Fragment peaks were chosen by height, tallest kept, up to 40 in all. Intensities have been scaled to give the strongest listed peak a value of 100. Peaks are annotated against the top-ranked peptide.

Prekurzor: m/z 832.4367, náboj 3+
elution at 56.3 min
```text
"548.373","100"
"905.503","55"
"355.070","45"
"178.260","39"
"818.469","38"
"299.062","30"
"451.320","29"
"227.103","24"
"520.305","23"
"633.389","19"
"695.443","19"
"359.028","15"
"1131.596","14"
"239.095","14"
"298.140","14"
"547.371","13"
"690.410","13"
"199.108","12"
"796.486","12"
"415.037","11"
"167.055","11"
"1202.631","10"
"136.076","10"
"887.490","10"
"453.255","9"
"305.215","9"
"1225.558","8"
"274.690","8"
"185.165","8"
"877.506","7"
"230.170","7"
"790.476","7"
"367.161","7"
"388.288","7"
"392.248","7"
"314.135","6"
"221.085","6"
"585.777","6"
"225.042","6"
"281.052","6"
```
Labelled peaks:
ion	m/z
y1	451.32
y2	548.37
y2++	274.69
y3	695.44
y4	796.49
b1	392.25
b2	520.31
b3	633.39
b4	690.41
b5	818.47
b6	905.50
b8	1131.60
b9	1202.63
b6-H2O	887.49
a5	790.48
a6	877.51
internal PE-CO	199.11
internal PE	227.10
internal PEA	298.14
internal SPE	314.14
Y immonium	136.08
whole tag	305.22
Likeliest peptide: [+304.2071]-SQLGQSPEAC[+57.0215]SSYTFPK[+304.2071]
Confidence in the match: 0.90
Theoretical neutral mass: 2494.2659 Da
Share of listed intensity explained: 64%
Bonds covered: 12 of 16
Protein match: Enoyl-CoA delta isomerase 2 (Eci2, Q9WUR2)
Protein positions: 270-286
Measured neutral mass: 2494.288 Da

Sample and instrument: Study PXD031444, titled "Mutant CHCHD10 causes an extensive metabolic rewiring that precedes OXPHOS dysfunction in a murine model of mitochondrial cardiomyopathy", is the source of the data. organism=Mus musculus. The sample: material: heart. Protein cleavage by trypsin. The peptide ions were fragmented by HCD; the mass spectrometer was Orbitrap Fusion Lumos.